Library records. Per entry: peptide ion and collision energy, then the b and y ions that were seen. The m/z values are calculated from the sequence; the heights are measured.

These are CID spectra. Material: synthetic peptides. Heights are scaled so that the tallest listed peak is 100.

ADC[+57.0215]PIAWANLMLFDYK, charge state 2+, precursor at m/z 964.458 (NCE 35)
310.176|10 (y2)
347.102|10 (b3)
425.203|17 (y3)
444.155|2 (b4)
522.265|1 (y8 2+)
557.239|11 (b5)
572.271|28 (y4)
628.276|24 (b6)
685.356|30 (y5)
686.342|13 (y11 2+)
791.410|34 (y13 2+)
814.355|43 (b7)
816.396|30 (y6)
871.426|57 (y14 2+)
885.392|21 (b8)
928.939|3 (y15 2+)
929.480|12 (y7)
999.435|4 (b9)
1043.523|42 (y8)
1112.519|15 (b10)
1114.560|100 (y9)
1243.560|15 (b11)
1300.639|77 (y10)
1356.644|17 (b12)
1371.677|47 (y11)
1484.761|3 (y12)
1503.712|16 (b13)
1581.813|27 (y13)
1618.739|7 (b14)
1741.844|1 (y14)
1781.803|4 (b15)

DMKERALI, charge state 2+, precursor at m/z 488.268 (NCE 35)
132.102|1 (y1)
245.186|26 (y2)
247.075|7 (b2)
301.187|4 (y5 2+)
316.223|6 (y3)
365.235|30 (y6 2+)
366.179|25 (b6 2+)
375.170|43 (b3)
422.721|100 (b7 2+)
472.324|75 (y4)
504.212|8 (b4)
601.367|44 (y5)
660.313|18 (b5)
729.462|20 (y6)
731.350|31 (b6)
844.435|55 (b7)
860.502|3 (y7)

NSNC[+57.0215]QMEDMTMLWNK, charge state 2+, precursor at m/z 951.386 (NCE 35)
316.125|4 (b3)
447.235|100 (y3)
462.228|1 (y7 2+)
476.156|11 (b4)
560.319|97 (y4)
604.214|12 (b5)
649.783|2 (y10 2+)
691.360|68 (y5)
713.812|1 (y11 2+)
735.255|12 (b6)
792.407|74 (y6)
793.827|31 (y12 2+)
850.849|55 (y13 2+)
864.297|17 (b7)
894.365|26 (y14 2+)
923.448|50 (y7)
979.324|18 (b8)
1038.475|78 (y8)
1110.365|21 (b9)
1167.517|92 (y9)
1211.413|18 (b10)
1298.558|86 (y10)
1342.453|38 (b11)
1426.616|40 (y11)
1455.537|69 (b12)
1586.647|42 (y12)
1641.616|40 (b13)
1700.690|3 (y13)
1755.659|12 (b14)

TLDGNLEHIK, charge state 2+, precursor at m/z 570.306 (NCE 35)
215.139|12 (b2)
260.197|5 (y2)
320.195|1 (y5 2+)
330.166|8 (b3)
377.216|1 (y6 2+)
387.187|1 (b4)
397.256|9 (y3)
405.727|5 (y7 2+)
463.241|49 (y8 2+)
497.254|1 (b9 2+)
501.230|1 (b5)
519.783|11 (y9 2+)
526.298|14 (y4)
614.314|3 (b6)
639.382|10 (y5)
743.357|2 (b7)
753.425|5 (y6)
810.447|30 (y7)
880.416|8 (b8)
925.474|100 (y8)
993.500|13 (b9)
1038.558|1 (y9)

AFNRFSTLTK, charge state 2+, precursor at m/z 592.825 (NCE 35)
219.113|2 (b2)
248.160|29 (y2)
275.166|1 (y5 2+)
333.156|1 (b3)
348.700|1 (y6 2+)
361.245|9 (y3)
362.182|1 (b6 2+)
412.706|1 (b7 2+)
426.751|1 (y7 2+)
462.292|9 (y4)
469.248|1 (b8 2+)
483.772|8 (y8 2+)
489.257|11 (b4)
519.772|15 (b9 2+)
549.324|11 (y5)
557.306|9 (y9 2+)
636.325|9 (b5)
696.393|10 (y6)
723.357|13 (b6)
824.405|28 (b7)
852.494|3 (y7)
937.489|100 (b8)
966.537|7 (y8)
1038.537|70 (b9)
1113.605|1 (y9)

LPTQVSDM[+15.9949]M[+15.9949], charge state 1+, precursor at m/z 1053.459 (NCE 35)
312.192|1 (b3)
313.089|4 (y2)
428.116|6 (y3)
440.250|16 (b4)
515.148|15 (y4)
539.319|65 (b5)
614.216|24 (y5)
626.351|16 (b6)
741.378|100 (b7)
742.275|18 (y6)
843.322|17 (y7)
888.413|63 (b8)
940.375|17 (y8)

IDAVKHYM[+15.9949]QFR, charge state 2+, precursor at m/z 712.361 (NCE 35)
229.118|10 (b2)
264.163|1 (b5 2+)
300.155|22 (b3)
322.187|2 (y2)
399.224|16 (b4)
414.224|1 (b7 2+)
449.205|14 (y6 2+)
450.246|4 (y3)
487.742|1 (b8 2+)
513.253|22 (y7 2+)
527.319|5 (b5)
562.787|10 (y8 2+)
597.281|10 (y4)
598.306|99 (y9 2+)
625.305|2 (b10 2+)
655.819|11 (y10 2+)
664.378|3 (b6)
760.345|31 (y5)
827.441|8 (b7)
897.404|100 (y6)
974.476|2 (b8)
1025.499|21 (y7)
1102.535|1 (b9)
1124.567|1 (y8)
1195.604|1 (y9)
1249.603|3 (b10)
1310.631|1 (y10)

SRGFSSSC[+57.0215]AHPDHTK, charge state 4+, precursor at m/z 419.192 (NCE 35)
129.078|1 (y3 3+)
147.113|1 (y1)
167.420|1 (y4 3+)
193.113|1 (y3 2+)
224.619|5 (b4 2+)
244.140|1 (b2)
245.458|11 (y6 3+)
248.160|1 (y2)
268.135|36 (b5 2+)
269.137|2 (y7 3+)
299.153|6 (y5 2+)
301.162|1 (b3)
311.651|11 (b6 2+)
322.480|4 (y8 3+)
351.491|37 (y9 3+)
355.167|8 (b7 2+)
359.823|1 (b10 3+)
367.683|3 (y6 2+)
380.501|51 (y10 3+)
385.219|5 (y3)
392.173|3 (b11 3+)
403.201|33 (y7 2+)
409.512|21 (y11 3+)
430.516|1 (b12 3+)
448.230|19 (b4)
458.535|4 (y12 3+)
470.701|4 (b9 2+)
476.202|3 (b13 3+)
477.542|3 (y13 3+)
483.217|44 (y8 2+)
509.885|4 (b14 3+)
526.733|82 (y9 2+)
529.576|2 (y14 3+)
535.262|21 (b5)
570.249|100 (y10 2+)
587.757|8 (b11 2+)
597.299|4 (y5)
613.765|22 (y11 2+)
622.294|7 (b6)
709.326|1 (b7)
734.358|1 (y6)